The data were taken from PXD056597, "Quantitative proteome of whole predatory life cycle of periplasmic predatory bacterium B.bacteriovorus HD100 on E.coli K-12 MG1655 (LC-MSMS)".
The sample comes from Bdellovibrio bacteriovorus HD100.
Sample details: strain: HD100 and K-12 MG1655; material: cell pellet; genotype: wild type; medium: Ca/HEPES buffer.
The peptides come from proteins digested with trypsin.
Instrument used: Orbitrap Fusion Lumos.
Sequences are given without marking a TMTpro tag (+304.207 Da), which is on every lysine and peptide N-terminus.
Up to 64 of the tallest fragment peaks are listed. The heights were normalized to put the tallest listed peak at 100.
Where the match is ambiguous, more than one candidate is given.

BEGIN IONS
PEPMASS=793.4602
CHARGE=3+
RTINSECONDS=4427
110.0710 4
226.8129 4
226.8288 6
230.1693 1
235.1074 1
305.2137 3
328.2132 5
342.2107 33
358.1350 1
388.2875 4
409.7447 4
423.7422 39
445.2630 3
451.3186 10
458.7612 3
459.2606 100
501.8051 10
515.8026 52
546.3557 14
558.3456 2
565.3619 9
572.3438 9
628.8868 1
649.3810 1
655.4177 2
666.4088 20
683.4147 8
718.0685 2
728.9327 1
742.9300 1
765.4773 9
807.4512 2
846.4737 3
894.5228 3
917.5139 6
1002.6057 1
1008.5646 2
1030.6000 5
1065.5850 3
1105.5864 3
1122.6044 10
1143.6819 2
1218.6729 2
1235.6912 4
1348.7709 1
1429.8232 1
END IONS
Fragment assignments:
459.2606 b6^2
515.8026 b7^2
423.7422 b5^2
342.2107 b4^2
666.4088 y3
546.3557 b3
1122.6044 y8
451.3186 y1
572.3438 b8^2
565.3619 y2
765.4773 y4
683.4147 b4
917.5139 b6
1030.6000 b7
1235.6912 y9
110.0710 imm. H
305.2137 intact tag
846.4737 b5
894.5228 y5
1105.5864 y8-NH3
1065.5850 y7
807.4512 b13^2
1143.6819 b8
655.4177 a4
1218.6729 y9-NH3
1008.5646 y6
628.8868 b9^2
742.9300 b12^2
358.1350 internal GGNE
1348.7709 y10
1002.6057 a7
649.3810 y3-NH3
235.1074 internal YA
Candidate peptides:
#1 LGAHYALILGGNEVTNK | 50%
#2 IGAHYALILGGNEVTNK | 50%
I/L variants: identical fragment masses.